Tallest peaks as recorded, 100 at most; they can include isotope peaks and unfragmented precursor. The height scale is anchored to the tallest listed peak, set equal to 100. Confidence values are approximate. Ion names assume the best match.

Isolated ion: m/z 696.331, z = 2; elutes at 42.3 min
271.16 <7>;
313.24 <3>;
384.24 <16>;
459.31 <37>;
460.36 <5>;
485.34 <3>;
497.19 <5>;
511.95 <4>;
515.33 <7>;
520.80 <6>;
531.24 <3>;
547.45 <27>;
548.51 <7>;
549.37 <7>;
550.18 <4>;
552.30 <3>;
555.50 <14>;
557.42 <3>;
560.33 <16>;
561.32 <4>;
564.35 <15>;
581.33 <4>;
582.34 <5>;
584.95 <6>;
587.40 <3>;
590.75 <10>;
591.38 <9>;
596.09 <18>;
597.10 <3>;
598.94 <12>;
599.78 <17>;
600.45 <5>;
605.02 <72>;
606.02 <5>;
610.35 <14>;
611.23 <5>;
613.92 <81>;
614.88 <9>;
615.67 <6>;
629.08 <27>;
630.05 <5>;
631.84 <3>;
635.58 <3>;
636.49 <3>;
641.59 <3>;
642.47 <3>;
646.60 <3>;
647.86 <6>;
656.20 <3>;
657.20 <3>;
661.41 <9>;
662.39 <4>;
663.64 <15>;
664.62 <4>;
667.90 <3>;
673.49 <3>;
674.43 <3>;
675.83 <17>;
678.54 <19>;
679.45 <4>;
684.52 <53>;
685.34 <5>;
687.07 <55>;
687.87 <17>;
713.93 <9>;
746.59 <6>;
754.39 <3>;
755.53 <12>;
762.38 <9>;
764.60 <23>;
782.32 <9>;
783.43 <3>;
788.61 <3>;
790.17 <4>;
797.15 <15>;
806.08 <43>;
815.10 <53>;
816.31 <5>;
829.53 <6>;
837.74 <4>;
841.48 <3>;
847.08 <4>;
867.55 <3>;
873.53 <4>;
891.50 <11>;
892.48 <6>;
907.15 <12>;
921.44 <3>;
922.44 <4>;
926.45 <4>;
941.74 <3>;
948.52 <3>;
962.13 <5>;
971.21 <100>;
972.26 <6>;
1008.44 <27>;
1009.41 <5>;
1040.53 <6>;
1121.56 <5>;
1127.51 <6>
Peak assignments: 581.33 -> y(5); 782.32 -> y(8) +SGG; 1008.44 -> y(10) +PE; 1121.56 -> y(11) +I; 271.16 -> b(2) +NR; 384.24 -> b(3) +I; 610.35 -> b(5) +PE; 754.39 -> b(7) +SG; 926.45 -> b(9) +GD; 1040.53 -> b(10) +N; 1127.51 -> b(11) +S; 613.92 -> b(12)++ +V; 582.34 -> a(5); 564.35 -> b(11)++ or y(5)-NH3; 687.07 -> precursor-H2O++; 611.23 -> b(5) isotope; 1009.41 -> y(10) isotope
Putative peptide: NRIPESGGDNSVF [secure, 99%]
Monoisotopic mass: 1390.6477 Da; Bonds covered: 9 of 12; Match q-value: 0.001; Protein match: Thrombospondin-1 (THBS1, P07996); Position in protein: 19-31; Observed mass: 1390.647 Da; Order taken from the database: N1-R2, P4-E5, S6-G7

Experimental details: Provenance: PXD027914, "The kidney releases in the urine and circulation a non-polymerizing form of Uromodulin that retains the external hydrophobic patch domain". Organism(s): Homo sapiens. The peptides come from proteins digested with chymotrypsin. Fragmentation method: CID. Fragment tolerance: 0.5 m/z.